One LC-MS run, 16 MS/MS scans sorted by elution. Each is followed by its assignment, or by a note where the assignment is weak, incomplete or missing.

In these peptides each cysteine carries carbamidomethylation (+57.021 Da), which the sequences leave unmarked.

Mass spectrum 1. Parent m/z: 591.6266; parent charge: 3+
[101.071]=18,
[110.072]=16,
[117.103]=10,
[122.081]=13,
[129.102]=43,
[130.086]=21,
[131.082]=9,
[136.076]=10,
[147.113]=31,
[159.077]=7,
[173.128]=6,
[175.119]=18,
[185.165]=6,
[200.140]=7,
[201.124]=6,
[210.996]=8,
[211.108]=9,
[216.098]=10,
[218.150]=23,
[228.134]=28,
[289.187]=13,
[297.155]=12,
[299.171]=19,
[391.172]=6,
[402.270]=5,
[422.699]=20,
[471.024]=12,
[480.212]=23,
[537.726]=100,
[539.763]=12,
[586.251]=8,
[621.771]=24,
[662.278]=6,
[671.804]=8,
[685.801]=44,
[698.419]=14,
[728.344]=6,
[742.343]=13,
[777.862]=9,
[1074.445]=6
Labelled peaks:
* 147.113 = y1 +K
* 218.150 = y2 +A
* 289.187 = y3 +A
* 402.270 = y4 +L
* 698.419 = y7 +PAQ
* 422.699 = b7^2+
* 480.212 = b8^2+ +D
* 1074.445 = b9 +D
* 537.726 = b9^2+
* 586.251 = b10^2+ +P
* 621.771 = b11^2+ +A
* 685.801 = b12^2+ +Q
* 742.343 = b13^2+ +L
* 777.862 = b14^2+ +A
* 129.102 = y1-H2O
* 130.086 = y1-NH3
* 200.140 = y2-H2O
* 201.124 = y2-NH3
* 131.082 = TG-CO internal
* 159.077 = TG internal
* 297.155 = PAQ internal
* 101.071 = Imm-Q
Interpretation: RREETGDDDPAQLAAK selected as M+1 [confident, 99%]
Mods: none
Intensity explained: 69%
Cleavages seen: 9 of 15

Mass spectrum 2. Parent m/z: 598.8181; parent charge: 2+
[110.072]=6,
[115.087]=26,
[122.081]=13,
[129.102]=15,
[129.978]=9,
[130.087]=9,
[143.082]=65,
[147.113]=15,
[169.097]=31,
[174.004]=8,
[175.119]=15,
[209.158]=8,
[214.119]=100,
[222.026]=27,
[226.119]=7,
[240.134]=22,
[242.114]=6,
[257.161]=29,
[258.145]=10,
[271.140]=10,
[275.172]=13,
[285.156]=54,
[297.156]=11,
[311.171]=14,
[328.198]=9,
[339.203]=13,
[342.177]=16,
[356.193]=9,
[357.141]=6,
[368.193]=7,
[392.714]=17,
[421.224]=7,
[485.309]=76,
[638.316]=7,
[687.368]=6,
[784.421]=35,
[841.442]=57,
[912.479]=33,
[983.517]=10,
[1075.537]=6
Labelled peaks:
* 147.113 = y1 +K
* 275.172 = y2 +Q
* 485.309 = y4 +PI
* 687.368 = y6 +SD
* 784.421 = y7 +P
* 392.714 = y7^2+
* 841.442 = y8 +G
* 421.224 = y8^2+
* 912.479 = y9 +A
* 983.517 = y10 +A
* 143.082 = b2 +AA
* 214.119 = b3 +A
* 285.156 = b4 +A
* 356.193 = b5 +A
* 129.102 = y1-H2O
* 130.087 = y1-NH3
* 257.161 = y2-H2O
* 258.145 = y2-NH3
* 115.087 = a2
* 328.198 = a5
* 226.119 = AGP internal
* 242.114 = GPS internal
* 271.140 = AAAG internal
* 297.156 = AAGP internal
* 339.203 = PIQ internal
* 357.141 = GPSD internal
* 638.316 = PSDPIQ internal
Interpretation: AAAAAGPSDPIQK [confident, 99%]
Mods: none
Error: +1.6 ppm
Intensity explained: 78%
Cleavages seen: 9 of 12

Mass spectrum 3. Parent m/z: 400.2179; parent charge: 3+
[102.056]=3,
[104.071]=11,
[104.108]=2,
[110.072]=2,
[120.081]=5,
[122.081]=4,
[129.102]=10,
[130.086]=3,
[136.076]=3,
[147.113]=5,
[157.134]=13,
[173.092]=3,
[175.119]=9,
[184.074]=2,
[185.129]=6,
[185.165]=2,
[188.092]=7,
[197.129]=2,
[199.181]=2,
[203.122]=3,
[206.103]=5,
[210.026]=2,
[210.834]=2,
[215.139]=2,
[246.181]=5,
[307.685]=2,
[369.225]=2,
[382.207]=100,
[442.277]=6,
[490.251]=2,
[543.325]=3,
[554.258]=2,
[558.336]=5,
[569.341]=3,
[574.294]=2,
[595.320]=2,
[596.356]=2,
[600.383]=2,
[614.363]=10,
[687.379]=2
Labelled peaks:
* 147.113 = y1 +K
* 246.181 = y2 +V
* 490.251 = y4 +ED
* 595.320 = b5
* 129.102 = y1-H2O
* 130.086 = y1-NH3
* 102.056 = Imm-E
* 110.072 = Imm-H
Interpretation: KHESLIEDVK selected as M+1 [leaning, 65%] or another sequence or form [doubtful, 35%]

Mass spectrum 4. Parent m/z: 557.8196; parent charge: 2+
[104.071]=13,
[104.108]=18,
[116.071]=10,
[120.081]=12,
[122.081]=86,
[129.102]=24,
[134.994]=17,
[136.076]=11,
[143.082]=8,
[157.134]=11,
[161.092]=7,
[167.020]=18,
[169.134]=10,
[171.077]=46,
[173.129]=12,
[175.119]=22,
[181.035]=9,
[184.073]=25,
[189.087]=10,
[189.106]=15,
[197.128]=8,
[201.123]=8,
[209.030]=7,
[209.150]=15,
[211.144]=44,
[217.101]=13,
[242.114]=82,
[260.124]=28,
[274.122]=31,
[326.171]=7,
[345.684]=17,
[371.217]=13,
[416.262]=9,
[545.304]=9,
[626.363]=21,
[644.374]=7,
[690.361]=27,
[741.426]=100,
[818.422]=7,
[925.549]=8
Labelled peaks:
* 175.119 = y1 +R
* 416.262 = y3 +LQ
* 545.304 = y4 +E
* 644.374 = y5 +V
* 741.426 = y6 +P
* 371.217 = y6^2+
* 925.549 = y8 +AL
* 189.087 = b2 +ST
* 260.124 = b3 +A
* 626.363 = y5-H2O
* 171.077 = b2-H2O
* 242.114 = b3-H2O
* 161.092 = a2
* 169.134 = PV-CO internal
* 197.128 = PV internal
* 211.144 = LP internal
* 326.171 = PVE internal
Interpretation: STALPVELQR selected as M+1 [confident, 99%]
Mods: none
Intensity explained: 51%
Cleavages seen: 7 of 9

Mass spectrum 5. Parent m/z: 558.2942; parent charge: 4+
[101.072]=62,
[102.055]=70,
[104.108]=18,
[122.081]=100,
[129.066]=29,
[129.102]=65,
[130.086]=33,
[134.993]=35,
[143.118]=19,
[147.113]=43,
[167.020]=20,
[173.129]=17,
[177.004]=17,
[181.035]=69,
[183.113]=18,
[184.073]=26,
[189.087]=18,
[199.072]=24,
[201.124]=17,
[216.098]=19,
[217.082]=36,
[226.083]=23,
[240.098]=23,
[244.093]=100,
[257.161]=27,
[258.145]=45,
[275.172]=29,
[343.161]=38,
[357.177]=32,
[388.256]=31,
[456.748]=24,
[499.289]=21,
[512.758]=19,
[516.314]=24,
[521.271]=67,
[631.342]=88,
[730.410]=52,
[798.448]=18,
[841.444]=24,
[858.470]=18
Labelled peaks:
* 147.113 = y1 +K
* 275.172 = y2 +Q
* 388.256 = y3 +L
* 516.314 = y4 +Q
* 631.342 = y5 +D
* 730.410 = y6 +V
* 858.470 = y7 +Q
* 129.102 = b2^2+ +KK
* 257.161 = b4^2+ +QQ
* 798.448 = b7 +DAV
* 456.748 = b8^2+ +N
* 521.271 = b9^2+ +E
* 130.086 = y1-NH3
* 258.145 = y2-NH3
* 499.289 = y4-NH3
* 841.444 = y7-NH3
* 512.758 = b9-NH3^2+
* 173.129 = LS-CO internal
* 183.113 = LS-H2O internal
* 189.087 = SE-CO internal
* 199.072 = SE-H2O internal
* 201.124 = LS internal
* 216.098 = QD-CO internal
* 217.082 = SE internal
* 244.093 = QD internal
* 343.161 = VNE internal
* 357.177 = NEL internal
* 101.072 = Imm-Q
* 102.055 = Imm-E
Interpretation: KKQQDAVNELSEQVDQLQK selected as M+2 [confident, 99%]
Mods: none
Intensity explained: 74%
Cleavages seen: 12 of 18

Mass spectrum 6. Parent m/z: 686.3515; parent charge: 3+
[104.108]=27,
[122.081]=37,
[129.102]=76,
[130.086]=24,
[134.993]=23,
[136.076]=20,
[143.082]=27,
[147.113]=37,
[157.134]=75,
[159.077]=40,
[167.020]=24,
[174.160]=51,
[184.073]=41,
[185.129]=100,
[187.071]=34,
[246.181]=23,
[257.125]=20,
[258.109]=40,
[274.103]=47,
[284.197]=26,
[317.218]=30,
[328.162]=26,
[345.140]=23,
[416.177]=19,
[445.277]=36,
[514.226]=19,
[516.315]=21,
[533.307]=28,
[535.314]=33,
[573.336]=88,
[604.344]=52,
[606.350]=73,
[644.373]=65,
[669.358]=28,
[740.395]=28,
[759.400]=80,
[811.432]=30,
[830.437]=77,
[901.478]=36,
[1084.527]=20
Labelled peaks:
* 147.113 = y1 +K
* 246.181 = y2 +V
* 317.218 = y3 +A
* 445.277 = y5 +GA
* 516.315 = y6 +A
* 573.336 = y7 +G
* 644.373 = y8 +A
* 759.400 = y9 +D
* 830.437 = y10 +A
* 901.478 = y11 +A
* 185.129 = b2 +AL
* 284.197 = b3 +V
* 669.358 = b8
* 740.395 = b9 +A
* 811.432 = b10 +A
* 1084.527 = b13 +SAD
* 129.102 = y1-H2O
* 130.086 = y1-NH3
* 157.134 = a2
* 143.082 = AA internal
* 159.077 = AS internal
* 187.071 = AD internal
* 257.125 = GGAA internal
* 258.109 = ADA internal
* 274.103 = SAD internal
* 345.140 = ASAD internal
Interpretation: ALVGGAAEAASADAAADAGAGAAVK selected as M+1 [confident, 99%]
Mods: none
Intensity explained: 70%
Cleavages seen: 16 of 24

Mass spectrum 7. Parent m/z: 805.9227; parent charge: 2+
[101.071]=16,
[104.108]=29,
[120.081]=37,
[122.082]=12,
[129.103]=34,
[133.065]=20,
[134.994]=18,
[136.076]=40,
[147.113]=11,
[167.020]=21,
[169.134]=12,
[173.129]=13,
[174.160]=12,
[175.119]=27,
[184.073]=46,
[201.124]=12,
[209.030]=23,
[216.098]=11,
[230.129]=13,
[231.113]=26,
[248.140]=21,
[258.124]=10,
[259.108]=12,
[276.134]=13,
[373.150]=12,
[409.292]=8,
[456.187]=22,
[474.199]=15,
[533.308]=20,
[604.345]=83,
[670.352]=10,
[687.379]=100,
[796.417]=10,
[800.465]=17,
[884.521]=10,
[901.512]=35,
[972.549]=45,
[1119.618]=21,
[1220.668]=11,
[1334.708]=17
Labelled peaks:
* 175.119 = y1 +R
* 687.379 = y7
* 800.465 = y8 +I
* 901.512 = y9 +T
* 972.549 = y10 +A
* 1119.618 = y11 +F
* 1220.668 = y12 +T
* 1334.708 = y13 +N
* 276.134 = b2 +QF
* 670.352 = y7-NH3
* 258.124 = b2-H2O
* 259.108 = b2-NH3
* 373.150 = b3-NH3
* 474.199 = b4-NH3
* 101.071 = a1
* 248.140 = a2
* 796.417 = prec-H2O^2+
* 173.129 = TV-CO internal
* 201.124 = TV internal
* 216.098 = NT internal
* 120.081 = Imm-F
Interpretation: QFNTFATIPAGSTVR selected as M+1 [confident, 99%]
Mods: none
Intensity explained: 50%
Cleavages seen: 8 of 14

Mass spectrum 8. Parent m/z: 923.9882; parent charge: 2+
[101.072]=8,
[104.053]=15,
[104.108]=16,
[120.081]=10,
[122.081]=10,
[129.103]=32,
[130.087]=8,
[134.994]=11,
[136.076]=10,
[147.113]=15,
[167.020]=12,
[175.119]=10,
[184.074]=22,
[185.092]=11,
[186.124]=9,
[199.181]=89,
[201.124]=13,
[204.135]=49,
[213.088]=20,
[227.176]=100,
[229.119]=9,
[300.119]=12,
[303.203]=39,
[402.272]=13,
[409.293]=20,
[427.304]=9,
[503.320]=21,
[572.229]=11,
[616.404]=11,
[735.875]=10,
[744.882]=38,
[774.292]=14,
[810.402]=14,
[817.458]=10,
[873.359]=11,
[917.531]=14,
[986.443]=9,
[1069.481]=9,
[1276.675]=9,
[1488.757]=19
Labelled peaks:
* 147.113 = y1 +K
* 204.135 = y2 +G
* 303.203 = y3 +V
* 402.272 = y4 +V
* 503.320 = y5 +T
* 616.404 = y6 +I
* 917.531 = y9 +SDV
* 1276.675 = y13
* 1488.757 = y15 +PD
* 744.882 = y15^2+
* 810.402 = y16^2+ +M
* 227.176 = b2 +II
* 129.103 = y1-H2O
* 130.087 = y1-NH3
* 186.124 = y2-H2O
* 735.875 = y15-H2O^2+
* 199.181 = a2
* 185.092 = PD-CO internal
* 201.124 = TV internal
* 213.088 = PD internal
* 300.119 = PDS internal
* 572.229 = PDSGSQ internal
* 101.072 = Imm-Q
* 104.053 = Imm-M
Interpretation: IIMPDSGSQSDVITVVGK selected as M+1 [confident, 99%]
Mods: none
Intensity explained: 75%
Cleavages seen: 10 of 17

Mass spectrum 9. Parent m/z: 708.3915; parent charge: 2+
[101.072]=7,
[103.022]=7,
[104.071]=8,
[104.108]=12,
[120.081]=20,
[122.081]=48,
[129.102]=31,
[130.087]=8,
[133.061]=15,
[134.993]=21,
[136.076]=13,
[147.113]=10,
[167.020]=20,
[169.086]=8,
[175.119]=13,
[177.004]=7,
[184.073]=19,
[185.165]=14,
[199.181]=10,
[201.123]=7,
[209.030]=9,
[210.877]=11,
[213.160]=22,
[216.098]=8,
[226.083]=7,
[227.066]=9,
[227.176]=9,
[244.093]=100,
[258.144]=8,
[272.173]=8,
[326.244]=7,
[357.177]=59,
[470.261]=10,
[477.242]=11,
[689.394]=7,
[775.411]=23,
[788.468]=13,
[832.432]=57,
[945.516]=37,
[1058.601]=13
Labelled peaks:
* 175.119 = y1 +R
* 272.173 = y2 +P
* 775.411 = y7
* 832.432 = y8 +G
* 945.516 = y9 +L
* 1058.601 = y10 +L
* 244.093 = b2 +DQ
* 357.177 = b3 +L
* 470.261 = b4 +L
* 226.083 = b2-H2O
* 227.066 = b2-NH3
* 216.098 = a2
* 199.181 = LL-CO internal
* 227.176 = LL internal
* 101.072 = Imm-Q
* 136.076 = Imm-Y
Interpretation: DQLLLGPAYATPR selected as M+1 [confident, 99%]
Mods: none
Intensity explained: 53%
Cleavages seen: 7 of 12

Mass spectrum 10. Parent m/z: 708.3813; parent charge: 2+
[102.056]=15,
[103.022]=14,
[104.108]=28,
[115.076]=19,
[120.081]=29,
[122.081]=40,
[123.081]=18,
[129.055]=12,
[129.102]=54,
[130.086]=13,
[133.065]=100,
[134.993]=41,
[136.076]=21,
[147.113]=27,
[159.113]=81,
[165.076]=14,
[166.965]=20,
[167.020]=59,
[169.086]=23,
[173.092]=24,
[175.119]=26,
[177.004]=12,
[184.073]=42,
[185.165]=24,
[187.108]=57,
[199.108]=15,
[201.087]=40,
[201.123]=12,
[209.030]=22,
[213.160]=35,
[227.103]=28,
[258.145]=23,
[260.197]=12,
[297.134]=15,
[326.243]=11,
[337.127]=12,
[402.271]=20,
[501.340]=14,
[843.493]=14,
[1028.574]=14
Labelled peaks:
* 147.113 = y1 +K
* 260.197 = y2 +L
* 402.271 = y4 +AA
* 501.340 = y5 +V
* 843.493 = y8 +DNI
* 1028.574 = y10 +NA
* 187.108 = b2 +SV
* 258.145 = b3 +A
* 129.102 = y1-H2O
* 130.086 = y1-NH3
* 159.113 = a2
* 102.056 = Imm-E
Interpretation: SVAENADNIVAALK selected as M+1 [confident, 99%]
Mods: none
Intensity explained: 31%
Cleavages seen: 8 of 13

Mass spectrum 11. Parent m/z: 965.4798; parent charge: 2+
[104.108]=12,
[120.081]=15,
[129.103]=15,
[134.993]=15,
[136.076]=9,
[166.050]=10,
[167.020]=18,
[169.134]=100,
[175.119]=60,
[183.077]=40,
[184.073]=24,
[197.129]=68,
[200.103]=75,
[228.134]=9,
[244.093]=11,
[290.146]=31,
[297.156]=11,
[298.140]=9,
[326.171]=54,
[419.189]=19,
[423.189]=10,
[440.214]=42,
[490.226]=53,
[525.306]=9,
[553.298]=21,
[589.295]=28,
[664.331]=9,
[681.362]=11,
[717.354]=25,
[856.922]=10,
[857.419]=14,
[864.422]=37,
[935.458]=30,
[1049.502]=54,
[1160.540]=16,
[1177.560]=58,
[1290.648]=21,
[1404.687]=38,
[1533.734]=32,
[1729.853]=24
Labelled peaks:
* 175.119 = y1 +R
* 290.146 = y2 +D
* 419.189 = y3 +E
* 490.226 = y4 +A
* 589.295 = y5 +V
* 717.354 = y6 +Q
* 864.422 = y7 +F
* 935.458 = y8 +A
* 1049.502 = y9 +N
* 1177.560 = y10 +Q
* 1290.648 = y11 +L
* 1404.687 = y12 +N
* 1533.734 = y13 +E
* 1729.853 = y15 +PV
* 200.103 = b2 +AQ
* 297.156 = b3 +P
* 1160.540 = y10-NH3
* 856.922 = y15-NH3^2+
* 183.077 = b2-NH3
* 169.134 = PV-CO internal
* 197.129 = PV internal
* 228.134 = NL internal
* 244.093 = EN internal
* 326.171 = PVE internal
* 440.214 = PVEN internal
* 553.298 = PVENL internal
* 681.362 = PVENLQ internal
* 120.081 = Imm-F
* 857.419 = y15-NH3^2+ isotope
Interpretation: AQPVENLQNAFQVAEDR selected as M+1 [confident, 99%]
Mods: none
Intensity explained: 88%
Cleavages seen: 15 of 16

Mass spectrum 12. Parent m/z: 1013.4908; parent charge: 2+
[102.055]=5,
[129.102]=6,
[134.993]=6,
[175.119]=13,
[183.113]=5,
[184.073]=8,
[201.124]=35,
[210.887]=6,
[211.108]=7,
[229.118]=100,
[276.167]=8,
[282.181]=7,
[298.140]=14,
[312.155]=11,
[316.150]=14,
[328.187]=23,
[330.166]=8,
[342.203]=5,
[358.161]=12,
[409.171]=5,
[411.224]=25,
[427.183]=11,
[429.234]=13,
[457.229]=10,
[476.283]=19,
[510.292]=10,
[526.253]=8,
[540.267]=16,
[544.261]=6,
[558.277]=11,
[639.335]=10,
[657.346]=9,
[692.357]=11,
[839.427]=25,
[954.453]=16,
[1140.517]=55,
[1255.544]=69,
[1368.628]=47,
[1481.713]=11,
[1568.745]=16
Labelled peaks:
* 175.119 = y1 +R
* 276.167 = y2 +T
* 476.283 = y4 +SL
* 692.357 = y6 +SE
* 839.427 = y7 +F
* 954.453 = y8 +D
* 1140.517 = y10 +GE
* 1255.544 = y11 +D
* 1368.628 = y12 +I
* 1481.713 = y13 +L
* 1568.745 = y14 +S
* 229.118 = b2 +VE
* 328.187 = b3 +V
* 457.229 = b4 +E
* 544.261 = b5 +S
* 657.346 = b6 +L
* 211.108 = b2-H2O
* 526.253 = b5-H2O
* 639.335 = b6-H2O
* 201.124 = a2
* 429.234 = a4
* 298.140 = VES-H2O internal
* 312.155 = ESL-H2O internal
* 316.150 = VES internal
* 330.166 = ESL internal
* 342.203 = LID internal
* 358.161 = EVE internal
* 102.055 = Imm-E
Interpretation: VEVESLIDGEDFSESLTR selected as M+1 [confident, 99%]
Mods: none
Intensity explained: 83%
Cleavages seen: 13 of 17

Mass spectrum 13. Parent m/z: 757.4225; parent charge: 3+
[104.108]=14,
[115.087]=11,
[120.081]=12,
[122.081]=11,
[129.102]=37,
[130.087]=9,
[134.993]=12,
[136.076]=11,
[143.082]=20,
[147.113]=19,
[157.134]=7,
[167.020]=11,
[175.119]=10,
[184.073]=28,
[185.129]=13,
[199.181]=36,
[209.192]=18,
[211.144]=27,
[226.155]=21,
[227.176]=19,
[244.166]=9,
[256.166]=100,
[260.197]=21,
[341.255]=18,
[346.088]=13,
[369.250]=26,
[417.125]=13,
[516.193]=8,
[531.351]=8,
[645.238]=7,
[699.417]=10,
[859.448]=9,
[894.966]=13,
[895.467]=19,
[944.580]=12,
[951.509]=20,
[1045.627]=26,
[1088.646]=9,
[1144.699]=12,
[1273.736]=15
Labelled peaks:
* 147.113 = y1 +K
* 260.197 = y2 +L
* 531.351 = y5 +SAI
* 944.580 = y9
* 1045.627 = y10 +T
* 1144.699 = y11 +V
* 1273.736 = y12 +E
* 859.448 = y16^2+
* 894.966 = y17^2+ +A
* 951.509 = y18^2+ +L
* 143.082 = b2 +AA
* 256.166 = b3 +L
* 369.250 = b4 +I
* 129.102 = y1-H2O
* 130.087 = y1-NH3
* 115.087 = a2
* 341.255 = a4
* 157.134 = AL-CO internal
* 185.129 = AL internal
* 199.181 = LI-CO internal
* 227.176 = LI internal
* 346.088 = DDD internal
* 417.125 = ADDD internal
* 895.467 = y17^2+ isotope
Interpretation: AALILADDDVEVTGDKISAILK [confident, 99%]
Mods: none
Error: +1.8 ppm
Intensity explained: 70%
Cleavages seen: 12 of 21

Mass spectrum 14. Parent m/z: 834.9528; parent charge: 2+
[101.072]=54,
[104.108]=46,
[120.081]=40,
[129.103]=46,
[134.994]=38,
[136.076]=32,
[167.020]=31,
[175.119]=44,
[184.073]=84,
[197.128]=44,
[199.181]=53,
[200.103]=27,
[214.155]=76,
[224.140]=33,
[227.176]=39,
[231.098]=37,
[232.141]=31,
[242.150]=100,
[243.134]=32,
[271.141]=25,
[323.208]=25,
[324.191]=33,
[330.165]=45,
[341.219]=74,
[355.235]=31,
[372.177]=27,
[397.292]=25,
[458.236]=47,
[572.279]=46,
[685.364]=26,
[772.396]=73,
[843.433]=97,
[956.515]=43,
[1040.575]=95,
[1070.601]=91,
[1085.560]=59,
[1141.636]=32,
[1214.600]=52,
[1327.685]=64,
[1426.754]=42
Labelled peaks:
* 175.119 = y1 +R
* 232.141 = y2 +G
* 458.236 = y4 +PE
* 572.279 = y5 +N
* 685.364 = y6 +I
* 772.396 = y7 +S
* 843.433 = y8 +A
* 956.515 = y9 +L
* 1085.560 = y10 +E
* 1214.600 = y11 +E
* 1327.685 = y12 +L
* 1426.754 = y13 +V
* 242.150 = b2 +QL
* 341.219 = b3 +V
* 224.140 = b2-H2O
* 323.208 = b3-H2O
* 324.191 = b3-NH3
* 101.072 = a1
* 214.155 = a2
* 243.134 = LE internal
* 372.177 = LEE internal
Interpretation: QLVLEELASINPEGR selected as M+1 [confident, 99%]
Mods: none
Intensity explained: 56%
Cleavages seen: 12 of 14

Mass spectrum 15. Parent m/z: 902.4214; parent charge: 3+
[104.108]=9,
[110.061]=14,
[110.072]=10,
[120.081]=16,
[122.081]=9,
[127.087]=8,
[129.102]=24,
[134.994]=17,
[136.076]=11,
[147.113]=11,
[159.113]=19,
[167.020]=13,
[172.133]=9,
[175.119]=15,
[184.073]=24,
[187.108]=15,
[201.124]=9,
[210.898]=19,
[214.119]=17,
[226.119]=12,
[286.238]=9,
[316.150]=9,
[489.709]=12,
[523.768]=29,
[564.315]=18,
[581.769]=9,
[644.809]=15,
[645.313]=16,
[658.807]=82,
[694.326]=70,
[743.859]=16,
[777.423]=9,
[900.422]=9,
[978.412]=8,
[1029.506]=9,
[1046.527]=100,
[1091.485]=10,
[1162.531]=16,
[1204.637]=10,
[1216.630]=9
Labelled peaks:
* 175.119 = y1 +R
* 978.412 = y8
* 489.709 = y8^2+
* 1091.485 = y9 +L
* 900.422 = b9
* 1029.506 = b19^2+
Interpretation: TPSSTSELPKNELDNLM(+15.99)PSDDNQR selected as M+1 [doubtful, 25%] or another sequence or form [leaning, 75%]

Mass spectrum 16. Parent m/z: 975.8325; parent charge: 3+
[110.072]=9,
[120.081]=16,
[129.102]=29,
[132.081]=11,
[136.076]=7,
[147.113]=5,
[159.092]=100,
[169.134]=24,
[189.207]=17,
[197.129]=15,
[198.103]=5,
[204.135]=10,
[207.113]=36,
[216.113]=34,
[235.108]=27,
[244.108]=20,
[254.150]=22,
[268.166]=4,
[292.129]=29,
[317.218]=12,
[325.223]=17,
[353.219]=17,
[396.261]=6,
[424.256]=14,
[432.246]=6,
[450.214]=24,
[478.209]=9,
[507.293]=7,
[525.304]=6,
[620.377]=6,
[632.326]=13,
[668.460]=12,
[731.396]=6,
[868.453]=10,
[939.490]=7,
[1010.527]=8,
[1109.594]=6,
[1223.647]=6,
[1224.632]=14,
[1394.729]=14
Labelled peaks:
* 147.113 = y1 +K
* 204.135 = y2 +G
* 317.218 = y3 +L
* 432.246 = y4 +D
* 632.326 = y6 +AE
* 731.396 = y7 +V
* 868.453 = y8 +H
* 939.490 = y9 +A
* 1010.527 = y10 +A
* 1109.594 = y11 +V
* 1224.632 = y12 +D
* 1394.729 = y14 +GI
* 1223.647 = y25^2+
* 235.108 = b2 +SF
* 292.129 = b3 +G
* 478.209 = b4 +W
* 129.102 = y1-H2O
* 207.113 = a2
* 450.214 = a4
* 169.134 = PV-CO internal
* 197.129 = PV internal
* 216.113 = GW-CO internal
* 244.108 = GW internal
* 254.150 = PVG internal
* 353.219 = PVGV internal
* 424.256 = PVGVA internal
* 525.304 = PVGVAT internal
* 110.072 = Imm-H
* 120.081 = Imm-F
* 159.092 = Imm-W
Interpretation: SFGWPVGVATLADEVGIDVAAHVAEDLGK selected as M+2 [confident, 99%]
Mods: none
Intensity explained: 86%
Cleavages seen: 15 of 28

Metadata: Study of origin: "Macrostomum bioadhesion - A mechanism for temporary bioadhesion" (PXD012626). Material from Macrostomum lignano was analysed. Recorded for this sample: strain: DV1. Proteins were proteolysed with trypsin. Instrument: Q Exactive (fragmentation by HCD).